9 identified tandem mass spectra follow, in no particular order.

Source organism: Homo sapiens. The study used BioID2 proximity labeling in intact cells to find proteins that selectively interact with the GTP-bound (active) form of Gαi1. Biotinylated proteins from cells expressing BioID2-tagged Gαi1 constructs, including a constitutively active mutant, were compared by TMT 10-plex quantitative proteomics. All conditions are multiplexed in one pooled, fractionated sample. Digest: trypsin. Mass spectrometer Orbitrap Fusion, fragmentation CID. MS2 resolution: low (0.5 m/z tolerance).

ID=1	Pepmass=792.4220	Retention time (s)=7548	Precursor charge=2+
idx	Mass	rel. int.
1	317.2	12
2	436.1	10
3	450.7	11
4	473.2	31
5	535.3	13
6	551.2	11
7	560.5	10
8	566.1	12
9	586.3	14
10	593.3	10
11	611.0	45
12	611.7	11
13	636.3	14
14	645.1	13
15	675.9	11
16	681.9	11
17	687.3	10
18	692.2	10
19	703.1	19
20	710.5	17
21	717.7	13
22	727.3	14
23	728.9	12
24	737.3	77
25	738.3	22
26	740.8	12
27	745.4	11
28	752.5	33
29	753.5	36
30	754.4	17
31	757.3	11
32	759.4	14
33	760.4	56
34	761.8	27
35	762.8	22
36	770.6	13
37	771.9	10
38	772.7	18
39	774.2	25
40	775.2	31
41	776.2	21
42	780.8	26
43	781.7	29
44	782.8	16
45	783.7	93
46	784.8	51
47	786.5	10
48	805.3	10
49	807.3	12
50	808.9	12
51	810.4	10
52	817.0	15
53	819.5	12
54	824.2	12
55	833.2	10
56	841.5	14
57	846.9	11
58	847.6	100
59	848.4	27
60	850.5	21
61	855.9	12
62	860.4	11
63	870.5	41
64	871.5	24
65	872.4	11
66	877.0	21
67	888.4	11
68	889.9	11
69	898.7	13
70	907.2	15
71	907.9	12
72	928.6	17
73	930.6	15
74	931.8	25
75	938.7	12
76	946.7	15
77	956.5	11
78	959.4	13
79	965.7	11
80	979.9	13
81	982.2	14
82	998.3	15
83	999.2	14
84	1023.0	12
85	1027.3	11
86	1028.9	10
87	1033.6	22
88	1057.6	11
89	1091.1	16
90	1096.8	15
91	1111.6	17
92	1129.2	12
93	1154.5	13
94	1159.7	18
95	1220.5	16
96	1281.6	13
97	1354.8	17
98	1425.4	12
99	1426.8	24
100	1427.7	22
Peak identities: 473.2 (y4), 586.3 (y5), 847.6 (y7), 1033.6 (y9), 317.2 (b1), 551.2 (b3), 737.3 (b5), 1111.6 (b8), 1281.6 (b10), 783.7 (precursor-H2O^2), 738.3 (b5 M+1), 848.4 (y7 M+1)
Possible peptides:
- (tmt)-SFSADNFIGIQR | 99%
Calculated mass: 1582.8306 Da
Bond coverage: 6 of 11
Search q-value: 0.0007

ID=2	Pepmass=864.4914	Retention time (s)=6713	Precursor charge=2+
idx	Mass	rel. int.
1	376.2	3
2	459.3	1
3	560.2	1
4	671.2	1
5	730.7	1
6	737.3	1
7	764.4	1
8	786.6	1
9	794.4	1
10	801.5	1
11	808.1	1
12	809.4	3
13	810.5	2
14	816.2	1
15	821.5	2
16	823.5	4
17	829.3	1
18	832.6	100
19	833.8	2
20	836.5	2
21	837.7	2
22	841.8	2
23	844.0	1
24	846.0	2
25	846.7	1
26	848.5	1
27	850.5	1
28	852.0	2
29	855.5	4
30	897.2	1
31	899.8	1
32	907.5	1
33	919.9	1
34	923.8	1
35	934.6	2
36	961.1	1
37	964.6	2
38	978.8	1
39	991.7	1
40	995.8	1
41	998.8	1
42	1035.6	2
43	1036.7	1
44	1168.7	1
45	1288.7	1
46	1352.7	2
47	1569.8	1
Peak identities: 376.2 (y1), 1035.6 (b9), 855.5 (precursor-H2O^2), 1036.7 (b9 M+1)
Possible peptides:
- (tmt)-TGATGFGLTM(ox)AVK(tmt) | 90%
Calculated mass: 1726.9693 Da
Bond coverage: 2 of 12
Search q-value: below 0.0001

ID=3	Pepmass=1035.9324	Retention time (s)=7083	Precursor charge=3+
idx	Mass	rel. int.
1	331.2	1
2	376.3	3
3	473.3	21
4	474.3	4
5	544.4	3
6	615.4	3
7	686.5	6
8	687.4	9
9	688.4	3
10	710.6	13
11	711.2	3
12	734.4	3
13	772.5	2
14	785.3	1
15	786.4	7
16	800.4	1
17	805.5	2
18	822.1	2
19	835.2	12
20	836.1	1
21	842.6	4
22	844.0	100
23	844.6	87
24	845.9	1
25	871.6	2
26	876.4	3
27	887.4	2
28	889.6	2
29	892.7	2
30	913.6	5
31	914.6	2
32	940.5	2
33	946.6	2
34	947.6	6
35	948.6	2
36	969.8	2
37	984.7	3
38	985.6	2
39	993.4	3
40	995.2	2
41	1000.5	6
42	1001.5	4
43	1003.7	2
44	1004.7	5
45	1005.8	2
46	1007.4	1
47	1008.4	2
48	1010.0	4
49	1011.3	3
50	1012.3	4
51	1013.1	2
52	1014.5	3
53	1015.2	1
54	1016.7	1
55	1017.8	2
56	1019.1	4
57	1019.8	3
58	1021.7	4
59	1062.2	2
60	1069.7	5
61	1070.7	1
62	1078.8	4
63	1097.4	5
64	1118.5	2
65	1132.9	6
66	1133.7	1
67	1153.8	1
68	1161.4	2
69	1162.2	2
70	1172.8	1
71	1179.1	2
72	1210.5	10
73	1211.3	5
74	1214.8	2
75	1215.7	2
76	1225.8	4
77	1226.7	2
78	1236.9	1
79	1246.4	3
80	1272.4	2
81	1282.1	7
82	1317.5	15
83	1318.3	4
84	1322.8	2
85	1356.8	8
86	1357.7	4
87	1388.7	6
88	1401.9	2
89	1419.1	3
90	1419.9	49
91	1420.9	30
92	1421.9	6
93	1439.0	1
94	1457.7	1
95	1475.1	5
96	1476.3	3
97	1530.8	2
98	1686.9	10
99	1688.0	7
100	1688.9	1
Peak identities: 376.3 (y1), 473.3 (y2), 544.4 (y3), 615.4 (y4), 686.5 (y5), 842.6 (y7), 913.6 (y8), 1069.7 (y10), 1225.8 (y12), 1322.8 (y13), 1419.9 (y14), 710.6 (y14^2), 946.6 (y16^2), 1011.3 (y17^2), 687.4 (b5), 984.7 (b8), 1214.8 (b10), 786.4 (b11^2), 1686.9 (b12), 844.0 (b12^2), 969.8 (b15^2), 1019.1 (b16^2), 1132.9 (b19^2), 1161.4 (b20^2), 1246.4 (b22^2), 1317.5 (b24^2), 835.2 (b12-H2O^2), 1356.8 (b25-H2O^2), 1210.5 (y21^2 or b21^2), 474.3 (y2 M+1), 688.4 (b5 M+1), 914.6 (y8 M+1), 985.6 (b8 M+1), 1070.7 (y10 M+1), 1226.7 (y12 M+1), 1420.9 (y14 M+1), 1688.0 (b12 M+1)
Possible peptides:
- (tmt)-TPSGDLAITEK(tmt)DPPGVGVAGVAAAPK(tmt) | 99%
Calculated mass: 3104.7690 Da
Bond coverage: 18 of 25
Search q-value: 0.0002

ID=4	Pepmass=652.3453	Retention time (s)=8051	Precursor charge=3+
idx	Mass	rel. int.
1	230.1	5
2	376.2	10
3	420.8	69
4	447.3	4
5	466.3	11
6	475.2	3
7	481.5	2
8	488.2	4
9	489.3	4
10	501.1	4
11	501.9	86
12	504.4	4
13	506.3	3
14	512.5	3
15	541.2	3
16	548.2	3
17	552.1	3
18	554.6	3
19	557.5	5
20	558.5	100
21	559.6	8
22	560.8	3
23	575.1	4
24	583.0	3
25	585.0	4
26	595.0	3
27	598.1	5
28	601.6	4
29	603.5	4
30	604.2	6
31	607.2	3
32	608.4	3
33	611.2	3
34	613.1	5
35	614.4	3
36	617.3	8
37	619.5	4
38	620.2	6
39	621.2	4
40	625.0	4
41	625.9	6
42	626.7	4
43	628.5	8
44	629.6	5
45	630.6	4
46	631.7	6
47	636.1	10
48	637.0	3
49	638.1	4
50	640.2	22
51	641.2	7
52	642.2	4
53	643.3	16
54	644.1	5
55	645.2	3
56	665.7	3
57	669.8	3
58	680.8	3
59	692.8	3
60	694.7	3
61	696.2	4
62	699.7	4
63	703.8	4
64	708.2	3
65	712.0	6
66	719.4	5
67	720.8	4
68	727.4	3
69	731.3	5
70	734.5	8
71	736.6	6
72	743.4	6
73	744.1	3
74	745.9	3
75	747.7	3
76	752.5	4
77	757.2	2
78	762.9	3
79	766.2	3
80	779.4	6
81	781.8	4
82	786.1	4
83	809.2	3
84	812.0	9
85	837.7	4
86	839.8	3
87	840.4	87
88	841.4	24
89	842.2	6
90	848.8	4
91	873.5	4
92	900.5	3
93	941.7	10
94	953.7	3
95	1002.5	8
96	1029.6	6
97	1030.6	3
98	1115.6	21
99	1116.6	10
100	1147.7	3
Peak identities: 488.2 (y4), 743.4 (y7), 840.4 (y8), 420.8 (y8^2), 466.3 (b6^2), 1002.5 (b7), 501.9 (b7^2), 1115.6 (b8), 558.5 (b8^2), 628.5 (y6-H2O), 376.2 (a2), 841.4 (y8 M+1), 1116.6 (b8 M+1)
Possible peptides:
- (tmt)-SSPPFWALPPSAPSER | 99%
Calculated mass: 1954.0152 Da
Bond coverage: 5 of 15
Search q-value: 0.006

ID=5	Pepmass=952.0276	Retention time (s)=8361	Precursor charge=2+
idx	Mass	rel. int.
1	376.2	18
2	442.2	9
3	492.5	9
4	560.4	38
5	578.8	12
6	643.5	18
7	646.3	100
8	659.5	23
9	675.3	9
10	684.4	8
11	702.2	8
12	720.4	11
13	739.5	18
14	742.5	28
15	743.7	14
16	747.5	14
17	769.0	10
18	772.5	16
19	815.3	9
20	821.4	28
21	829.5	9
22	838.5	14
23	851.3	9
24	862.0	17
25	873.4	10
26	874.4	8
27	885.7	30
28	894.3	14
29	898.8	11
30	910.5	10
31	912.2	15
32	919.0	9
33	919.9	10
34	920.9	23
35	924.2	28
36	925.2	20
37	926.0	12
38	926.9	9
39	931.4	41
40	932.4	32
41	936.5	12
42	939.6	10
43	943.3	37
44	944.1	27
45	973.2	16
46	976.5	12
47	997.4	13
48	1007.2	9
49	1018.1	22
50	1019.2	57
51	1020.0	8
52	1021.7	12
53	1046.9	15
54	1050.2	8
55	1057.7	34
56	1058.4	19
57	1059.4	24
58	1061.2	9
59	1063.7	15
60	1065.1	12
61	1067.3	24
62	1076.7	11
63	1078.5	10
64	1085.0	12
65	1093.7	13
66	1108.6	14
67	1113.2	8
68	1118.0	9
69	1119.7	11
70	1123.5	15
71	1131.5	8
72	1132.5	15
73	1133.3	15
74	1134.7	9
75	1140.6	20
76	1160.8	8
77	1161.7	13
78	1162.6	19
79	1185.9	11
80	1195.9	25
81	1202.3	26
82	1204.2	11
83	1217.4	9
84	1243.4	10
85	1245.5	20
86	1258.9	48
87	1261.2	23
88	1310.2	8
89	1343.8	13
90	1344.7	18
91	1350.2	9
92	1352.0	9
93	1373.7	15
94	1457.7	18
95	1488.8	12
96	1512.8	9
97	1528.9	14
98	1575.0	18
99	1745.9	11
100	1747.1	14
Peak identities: 442.2 (y4), 684.4 (y6), 1161.7 (y11), 643.5 (b4), 742.5 (b5), 829.5 (b6), 1575.0 (b13), 910.5 (b7-H2O), 943.3 (precursor-H2O^2), 743.7 (b5 M+1)
Possible peptides:
- (tmt)-DLGQVSVGSFEILPGR | 90%
Calculated mass: 1902.0414 Da
Bond coverage: 6 of 15
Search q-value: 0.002

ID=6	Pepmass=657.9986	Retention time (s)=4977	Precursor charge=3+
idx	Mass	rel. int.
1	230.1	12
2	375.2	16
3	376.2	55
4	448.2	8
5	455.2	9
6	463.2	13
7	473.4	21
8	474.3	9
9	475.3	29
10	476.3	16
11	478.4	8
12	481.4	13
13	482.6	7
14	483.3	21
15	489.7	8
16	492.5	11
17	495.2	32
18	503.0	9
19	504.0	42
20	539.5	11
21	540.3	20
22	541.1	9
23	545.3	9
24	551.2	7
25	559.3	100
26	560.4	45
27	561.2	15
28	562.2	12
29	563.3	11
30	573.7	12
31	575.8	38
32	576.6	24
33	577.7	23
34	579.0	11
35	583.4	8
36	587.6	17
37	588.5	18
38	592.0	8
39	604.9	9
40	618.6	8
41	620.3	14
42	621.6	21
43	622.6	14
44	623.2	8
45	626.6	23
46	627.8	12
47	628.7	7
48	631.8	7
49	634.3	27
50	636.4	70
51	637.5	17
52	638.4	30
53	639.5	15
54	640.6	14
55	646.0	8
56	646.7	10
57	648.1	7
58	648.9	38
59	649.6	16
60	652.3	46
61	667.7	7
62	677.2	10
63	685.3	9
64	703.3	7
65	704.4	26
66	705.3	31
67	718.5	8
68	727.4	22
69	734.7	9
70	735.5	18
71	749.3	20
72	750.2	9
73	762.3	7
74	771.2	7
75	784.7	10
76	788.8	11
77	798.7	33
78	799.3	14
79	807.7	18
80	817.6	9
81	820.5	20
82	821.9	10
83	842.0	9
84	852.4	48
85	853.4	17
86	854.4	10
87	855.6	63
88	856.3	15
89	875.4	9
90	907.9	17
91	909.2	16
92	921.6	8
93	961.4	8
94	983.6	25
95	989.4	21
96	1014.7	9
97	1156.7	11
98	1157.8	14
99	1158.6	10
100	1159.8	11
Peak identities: 376.2 (y1), 475.3 (y2), 638.4 (y3), 855.6 (y5), 983.6 (y6), 492.5 (y6^2), 634.3 (y8^2), 705.3 (b4), 852.4 (b5), 989.4 (b6), 495.2 (b6^2), 559.3 (b7^2), 667.7 (b9^2), 749.3 (b10^2), 652.3 (precursor-H2O^3), 639.5 (y3 M+1), 853.4 (b5 M+1)
Possible peptides:
- (tmt)-ESC(cam)VFHQGC(cam)YVK(tmt) | 99%
Calculated mass: 1970.9748 Da
Bond coverage: 7 of 11
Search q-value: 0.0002

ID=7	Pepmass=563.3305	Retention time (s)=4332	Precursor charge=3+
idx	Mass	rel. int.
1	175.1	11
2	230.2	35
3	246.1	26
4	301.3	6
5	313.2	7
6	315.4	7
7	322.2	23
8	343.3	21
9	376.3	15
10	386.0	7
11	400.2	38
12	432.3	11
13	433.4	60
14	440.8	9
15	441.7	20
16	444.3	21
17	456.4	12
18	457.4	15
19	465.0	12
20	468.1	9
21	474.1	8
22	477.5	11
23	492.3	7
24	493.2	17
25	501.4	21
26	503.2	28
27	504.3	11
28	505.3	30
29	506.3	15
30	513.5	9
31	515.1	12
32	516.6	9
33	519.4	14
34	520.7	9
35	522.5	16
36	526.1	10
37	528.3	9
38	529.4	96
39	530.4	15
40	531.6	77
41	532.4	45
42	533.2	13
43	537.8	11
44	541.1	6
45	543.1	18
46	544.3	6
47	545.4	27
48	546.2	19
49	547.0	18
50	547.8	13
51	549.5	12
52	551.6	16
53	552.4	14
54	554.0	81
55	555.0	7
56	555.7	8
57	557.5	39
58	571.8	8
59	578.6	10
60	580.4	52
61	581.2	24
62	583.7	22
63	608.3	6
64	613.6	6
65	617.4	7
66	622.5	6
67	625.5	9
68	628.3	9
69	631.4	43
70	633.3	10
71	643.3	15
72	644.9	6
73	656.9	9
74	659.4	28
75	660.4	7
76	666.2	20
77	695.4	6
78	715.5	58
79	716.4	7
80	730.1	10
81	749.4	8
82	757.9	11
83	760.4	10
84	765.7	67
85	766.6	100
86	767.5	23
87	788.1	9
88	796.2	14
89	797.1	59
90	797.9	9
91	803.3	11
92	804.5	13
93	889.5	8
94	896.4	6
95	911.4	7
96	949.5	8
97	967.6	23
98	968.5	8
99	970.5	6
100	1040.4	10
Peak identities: 376.3 (y1), 433.4 (y2), 631.4 (y4), 760.4 (y5), 889.5 (y6), 580.4 (y8^2), 644.9 (y9^2), 643.3 (b4), 465.0 (b6^2), 628.3 (b9^2), 656.9 (b10^2), 911.4 (b6-NH3), 501.4 (a3), 400.2 (b2 or b5^2), 529.4 (b3 or b7^2), 557.5 (precursor-H2O^3)
Possible peptides:
- (tmt)-GLENREEVVGK(tmt) | 99%
Calculated mass: 1686.9670 Da
Bond coverage: 8 of 10
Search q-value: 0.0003

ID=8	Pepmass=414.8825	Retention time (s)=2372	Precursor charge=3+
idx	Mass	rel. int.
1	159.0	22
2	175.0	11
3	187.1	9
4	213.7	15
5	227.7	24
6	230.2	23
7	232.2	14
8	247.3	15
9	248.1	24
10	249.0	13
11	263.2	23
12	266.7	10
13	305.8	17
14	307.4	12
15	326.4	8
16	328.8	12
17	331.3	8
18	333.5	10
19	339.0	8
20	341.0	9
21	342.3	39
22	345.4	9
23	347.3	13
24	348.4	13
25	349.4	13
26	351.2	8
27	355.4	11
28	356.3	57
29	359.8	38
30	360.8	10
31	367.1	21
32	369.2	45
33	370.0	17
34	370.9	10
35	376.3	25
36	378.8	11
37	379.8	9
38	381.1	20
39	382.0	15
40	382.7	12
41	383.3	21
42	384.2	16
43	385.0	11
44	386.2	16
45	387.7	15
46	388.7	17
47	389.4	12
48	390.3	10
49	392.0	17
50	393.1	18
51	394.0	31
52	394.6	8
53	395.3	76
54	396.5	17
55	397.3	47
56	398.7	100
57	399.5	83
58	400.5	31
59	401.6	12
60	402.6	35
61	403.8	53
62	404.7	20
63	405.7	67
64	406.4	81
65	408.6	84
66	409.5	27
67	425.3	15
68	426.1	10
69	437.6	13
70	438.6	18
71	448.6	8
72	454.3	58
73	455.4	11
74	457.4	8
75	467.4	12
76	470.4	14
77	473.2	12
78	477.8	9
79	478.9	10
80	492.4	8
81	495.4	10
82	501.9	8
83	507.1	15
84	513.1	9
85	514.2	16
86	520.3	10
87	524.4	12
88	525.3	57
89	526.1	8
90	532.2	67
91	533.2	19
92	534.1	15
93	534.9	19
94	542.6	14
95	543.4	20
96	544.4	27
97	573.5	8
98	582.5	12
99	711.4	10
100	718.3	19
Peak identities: 175.0 (y1), 232.2 (y2), 369.2 (y3), 532.2 (y4), 266.7 (y4^2), 718.3 (y5), 359.8 (y5^2), 395.3 (y6^2), 454.3 (b2), 525.3 (b3), 711.4 (b4), 356.3 (b4^2), 534.9 (b7^2), 159.0 (Imm-W), 455.4 (b2 M+1), 526.1 (b3 M+1), 533.2 (y4 M+1)
Possible peptides:
- (tmt)-SHAWYHGR | 99%
Calculated mass: 1241.6257 Da
Bond coverage: 6 of 7
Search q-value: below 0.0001

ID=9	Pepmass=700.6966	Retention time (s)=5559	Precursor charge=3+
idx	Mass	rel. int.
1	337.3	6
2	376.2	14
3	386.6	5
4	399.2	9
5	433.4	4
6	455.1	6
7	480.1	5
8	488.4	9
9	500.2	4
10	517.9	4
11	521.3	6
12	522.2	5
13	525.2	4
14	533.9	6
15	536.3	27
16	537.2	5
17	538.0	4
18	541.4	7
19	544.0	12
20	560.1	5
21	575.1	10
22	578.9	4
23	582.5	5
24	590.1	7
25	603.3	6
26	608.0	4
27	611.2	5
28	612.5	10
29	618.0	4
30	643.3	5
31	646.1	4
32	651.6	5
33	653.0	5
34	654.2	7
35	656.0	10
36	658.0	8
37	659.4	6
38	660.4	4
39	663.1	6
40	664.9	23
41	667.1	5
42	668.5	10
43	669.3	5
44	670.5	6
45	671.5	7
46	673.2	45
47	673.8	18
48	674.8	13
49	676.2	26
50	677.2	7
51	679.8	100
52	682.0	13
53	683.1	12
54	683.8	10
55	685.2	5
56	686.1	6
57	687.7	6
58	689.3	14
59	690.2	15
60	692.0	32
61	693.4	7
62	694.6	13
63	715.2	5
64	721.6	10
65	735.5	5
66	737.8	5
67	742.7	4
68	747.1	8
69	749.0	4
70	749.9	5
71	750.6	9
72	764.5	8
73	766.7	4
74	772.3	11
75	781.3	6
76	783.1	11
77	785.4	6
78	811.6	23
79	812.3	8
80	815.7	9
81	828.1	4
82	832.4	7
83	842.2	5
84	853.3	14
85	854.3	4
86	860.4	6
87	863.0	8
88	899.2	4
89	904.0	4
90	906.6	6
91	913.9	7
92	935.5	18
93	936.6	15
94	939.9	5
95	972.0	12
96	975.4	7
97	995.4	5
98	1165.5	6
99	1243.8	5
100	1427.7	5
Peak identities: 376.2 (y1), 536.3 (y2), 673.2 (y3), 772.3 (y4), 935.5 (y5), 517.9 (y6^2), 399.2 (y7^3), 690.2 (y9^2), 747.1 (y10^2), 521.3 (b2), 721.6 (b4), 906.6 (b6), 1165.5 (b8), 664.9 (b9^2), 1427.7 (b10), 783.1 (b11^2), 863.0 (b12^2), 656.0 (b9-H2O^2), 537.2 (y2 M+1)
Possible peptides:
- (tmt)-YQSLGQC(cam)VYVHC(cam)K(tmt) | 99%
Calculated mass: 2099.0698 Da
Bond coverage: 10 of 12
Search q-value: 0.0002